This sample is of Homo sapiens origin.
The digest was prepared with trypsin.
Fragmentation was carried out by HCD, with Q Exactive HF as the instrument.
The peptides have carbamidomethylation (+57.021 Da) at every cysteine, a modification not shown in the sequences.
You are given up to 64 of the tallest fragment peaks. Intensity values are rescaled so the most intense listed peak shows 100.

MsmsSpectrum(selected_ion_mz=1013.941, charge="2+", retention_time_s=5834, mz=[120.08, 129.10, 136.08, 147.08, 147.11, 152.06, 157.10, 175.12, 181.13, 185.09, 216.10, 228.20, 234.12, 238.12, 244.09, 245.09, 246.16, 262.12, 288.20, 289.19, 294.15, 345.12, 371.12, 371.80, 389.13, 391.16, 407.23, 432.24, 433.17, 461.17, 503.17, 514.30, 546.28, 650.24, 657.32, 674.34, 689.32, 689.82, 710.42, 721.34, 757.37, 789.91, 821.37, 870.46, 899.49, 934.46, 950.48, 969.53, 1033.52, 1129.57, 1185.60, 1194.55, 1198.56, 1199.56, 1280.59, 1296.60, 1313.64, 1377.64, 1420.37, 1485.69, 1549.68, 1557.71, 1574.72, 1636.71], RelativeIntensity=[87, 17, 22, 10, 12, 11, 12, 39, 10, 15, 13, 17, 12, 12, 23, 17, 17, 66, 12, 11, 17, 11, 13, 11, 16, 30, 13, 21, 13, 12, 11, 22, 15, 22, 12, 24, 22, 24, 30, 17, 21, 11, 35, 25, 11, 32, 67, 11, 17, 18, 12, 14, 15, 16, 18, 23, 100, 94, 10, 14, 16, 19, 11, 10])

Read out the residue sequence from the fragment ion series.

The neutral mass of the precursor (m/z 1013.941, 2+) is 2025.867 Da.

y series from the C-terminal end, starting value H2O + H+ (19.018):
y1 175.12: +156.10 = R
y2 246.16: +71.04 = A
y3 432.24: +186.08 = W
y4 546.28: +114.04 = N
y5 674.34: +128.06 = Q
y6 821.37: +147.03 = M(+15.99)
y7 934.46: +113.09 = L/I
y8 1033.52: +99.06 = V
y10 1280.59: +247.07 = tentatively C(+57.02) + S, order unknown
y11 1377.64: +97.05 = P
y13 1549.68: +172.04 = tentatively D + G, order unknown
y14 1636.71: +87.03 = S
The whole peptide (MH+) lies 390.16 above the last y ion, matching a stretch of undetermined residues

b ladder (N-terminus first), start = proton (1.007):
b2 262.12: +261.11 = tentatively F + N, order unknown
b3 391.16: +129.04 = E
b 650.24: +259.08 = tentatively C(+57.02) + V, or M + Q, order unknown

What the steps support is [gap 261.11]ES[gap 172.04]P[gap 247.07]VLM[Oxidation]QNWAR; they leave the rest open. Any L could be I.

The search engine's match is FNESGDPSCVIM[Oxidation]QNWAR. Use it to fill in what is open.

The gap of 261.11 is FN, calculated 261.111.
The gap of 172.04 is GD, calculated 172.048.
The gap of 247.07 is SC[Carbamidomethyl], calculated 247.063.
The peptide's calculated mass is 2025.867 Da.

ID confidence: confident
Explained peaks: y11-CH4SO = 1313.64, y11 = 1377.64, imm. F = 120.08, b2 = 262.12, y1 = 175.12, y6 = 821.37, y7 = 934.46, b3 = 391.16, y7-CH4SO = 870.46, y5 = 674.34, y11^2+ 13C = 689.82, int(NE) = 244.09, y11^2+ = 689.32, b6 = 650.24, y3 = 432.24, y6-CH4SO = 757.37, y10 = 1280.59, y8 = 1033.52, b2-NH3 = 245.09, y2 = 246.16, y13 = 1549.68, int(ESGD) = 389.13, int(PS) = 185.09, y4 = 546.28, y13-CH4SO = 1485.69, int(NE-CO) = 216.10, int(PS-CO) = 157.10, a2 = 234.12, y11-CH4SO^2+ = 657.32, b4-NH3 = 461.17, y8-CH4SO = 969.53, int(PSC) = 345.12, y14 = 1636.71